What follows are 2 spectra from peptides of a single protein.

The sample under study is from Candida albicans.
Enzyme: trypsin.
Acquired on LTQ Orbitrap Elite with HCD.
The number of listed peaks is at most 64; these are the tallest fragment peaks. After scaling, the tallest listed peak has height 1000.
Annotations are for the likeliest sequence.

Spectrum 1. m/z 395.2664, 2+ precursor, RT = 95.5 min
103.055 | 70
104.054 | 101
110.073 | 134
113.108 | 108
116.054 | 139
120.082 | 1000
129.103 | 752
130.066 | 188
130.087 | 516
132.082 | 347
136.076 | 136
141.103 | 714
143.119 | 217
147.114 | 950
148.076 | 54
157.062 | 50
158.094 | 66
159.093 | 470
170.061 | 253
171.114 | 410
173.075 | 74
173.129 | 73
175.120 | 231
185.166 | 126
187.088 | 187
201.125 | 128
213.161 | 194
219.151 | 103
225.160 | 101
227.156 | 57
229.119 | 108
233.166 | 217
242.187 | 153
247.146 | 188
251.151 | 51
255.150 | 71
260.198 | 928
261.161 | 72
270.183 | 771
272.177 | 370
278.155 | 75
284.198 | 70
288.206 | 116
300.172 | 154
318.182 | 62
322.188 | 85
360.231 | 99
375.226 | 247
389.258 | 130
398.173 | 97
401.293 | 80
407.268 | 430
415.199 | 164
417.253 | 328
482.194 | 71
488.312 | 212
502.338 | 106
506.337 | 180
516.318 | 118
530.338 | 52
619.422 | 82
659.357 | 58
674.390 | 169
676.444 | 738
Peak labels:
  120.082 Imm-F
  129.103 y(1)-18
  130.087 y(1)-17
  143.119 a(2)
  147.114 y(1)
  171.114 b(2)
  242.187 y(2)-18
  260.198 y(2)
  270.183 int GLV
  284.198 b(3)
  360.231 int LVF
  389.258 y(3)-18
  407.268 y(3)
  417.253 int GLVF
  506.337 y(4)
  530.338 b(5)
  619.422 y(5)
  676.444 y(6)
Top candidate: IGLVFIK, almost certain

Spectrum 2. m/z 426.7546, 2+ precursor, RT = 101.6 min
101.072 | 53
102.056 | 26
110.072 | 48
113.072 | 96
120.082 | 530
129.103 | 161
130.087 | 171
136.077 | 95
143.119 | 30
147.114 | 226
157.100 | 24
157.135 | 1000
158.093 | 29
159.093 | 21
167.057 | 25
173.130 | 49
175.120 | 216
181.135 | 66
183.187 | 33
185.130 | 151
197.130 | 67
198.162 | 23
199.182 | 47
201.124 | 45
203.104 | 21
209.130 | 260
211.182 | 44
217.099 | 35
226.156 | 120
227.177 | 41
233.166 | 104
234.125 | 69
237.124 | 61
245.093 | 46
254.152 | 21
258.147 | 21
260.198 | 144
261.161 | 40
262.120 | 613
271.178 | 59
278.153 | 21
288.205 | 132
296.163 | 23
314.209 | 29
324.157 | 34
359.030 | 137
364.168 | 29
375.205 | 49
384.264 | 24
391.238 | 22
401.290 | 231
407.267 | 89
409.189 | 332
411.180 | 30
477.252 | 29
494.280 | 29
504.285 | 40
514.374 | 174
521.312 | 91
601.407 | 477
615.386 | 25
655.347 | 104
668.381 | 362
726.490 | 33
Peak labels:
  120.082 Imm-F
  129.103 y(1)-18
  130.087 y(1)-17
  147.114 y(1)
  157.135 a(2)
  185.130 b(2)
  260.198 y(2)
  261.161 y(4)^2
  375.205 int IFN
  391.238 y(6)^2
  407.267 y(3)
  409.189 int FNF
  504.285 y(4)-17
  521.312 y(4)
  668.381 y(5)
Top candidate: AIFNFIK, almost certain

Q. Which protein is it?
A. Lon protease homolog 2, peroxisomal (CAALFM_C305360CA, Q59YV0).

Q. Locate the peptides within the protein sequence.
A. AIFNFIK (511-517), IGLVFIK (1057-1063).

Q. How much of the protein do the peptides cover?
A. Together they cover 14 out of 1258 residues (1%).